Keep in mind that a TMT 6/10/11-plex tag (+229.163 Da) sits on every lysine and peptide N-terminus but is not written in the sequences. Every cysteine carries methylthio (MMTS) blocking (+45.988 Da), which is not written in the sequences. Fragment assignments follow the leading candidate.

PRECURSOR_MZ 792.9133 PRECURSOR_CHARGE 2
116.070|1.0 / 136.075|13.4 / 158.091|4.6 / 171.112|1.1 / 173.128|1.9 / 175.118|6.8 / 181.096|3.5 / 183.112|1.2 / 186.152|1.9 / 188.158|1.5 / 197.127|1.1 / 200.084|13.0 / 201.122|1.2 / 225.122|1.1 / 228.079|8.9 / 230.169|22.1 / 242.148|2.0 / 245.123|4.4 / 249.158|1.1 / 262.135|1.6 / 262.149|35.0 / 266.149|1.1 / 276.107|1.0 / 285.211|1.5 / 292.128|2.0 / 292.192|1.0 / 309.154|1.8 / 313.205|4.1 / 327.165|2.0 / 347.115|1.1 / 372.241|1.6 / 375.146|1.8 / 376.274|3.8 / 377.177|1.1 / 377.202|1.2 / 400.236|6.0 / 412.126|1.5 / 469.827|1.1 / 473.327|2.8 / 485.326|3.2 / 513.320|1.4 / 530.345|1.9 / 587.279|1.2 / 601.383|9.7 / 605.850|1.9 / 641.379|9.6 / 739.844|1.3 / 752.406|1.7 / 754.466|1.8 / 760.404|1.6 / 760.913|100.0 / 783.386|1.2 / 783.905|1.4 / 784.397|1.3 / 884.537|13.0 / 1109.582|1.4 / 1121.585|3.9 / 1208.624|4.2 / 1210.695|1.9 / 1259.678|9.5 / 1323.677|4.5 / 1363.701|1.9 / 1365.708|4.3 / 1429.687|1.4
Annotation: 136.075 -> immonium Y; 158.091 -> y1-NH3; 175.118 -> y1; 230.169 -> intact tag; 245.123 -> y2-NH3; 262.149 -> y2; 377.177 -> y3; 377.202 -> b1; 400.236 -> b2-CH4SO; 513.320 -> b3-CH4SO; 587.279 -> y5-NH3; 641.379 -> b4-CH4SO; 754.466 -> b5-CH4SO; 760.913 -> p-CH4SO²⁺; 783.905 -> p-H2O²⁺; 784.397 -> p-NH3²⁺; 1109.582 -> b7; 1121.585 -> y9; 1208.624 -> y10; 1259.678 -> b9-CH4SO; 1323.677 -> b9
Ranking:
1. M[Oxidation]SLQLYQVDSR, probability 99%
Modifications: oxidation on M1; Chemical formula: C65[13C]4H114N17[15N]O22S; Monoisotopic mass: 1583.8180 Da; Mass error: -3.8 ppm; Intensity explained: 67%; Bond coverage: 6 of 10; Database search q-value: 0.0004; Precursor neutral mass: 1583.812 Da; Order not fixed by the main ion series: L3-Q7

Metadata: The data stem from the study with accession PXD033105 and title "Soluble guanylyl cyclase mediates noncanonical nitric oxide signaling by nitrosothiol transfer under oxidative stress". Organisms in this study: Mus musculus and Rattus norvegicus. Digestion enzyme: trypsin. Note that the instrument was Q Exactive HF.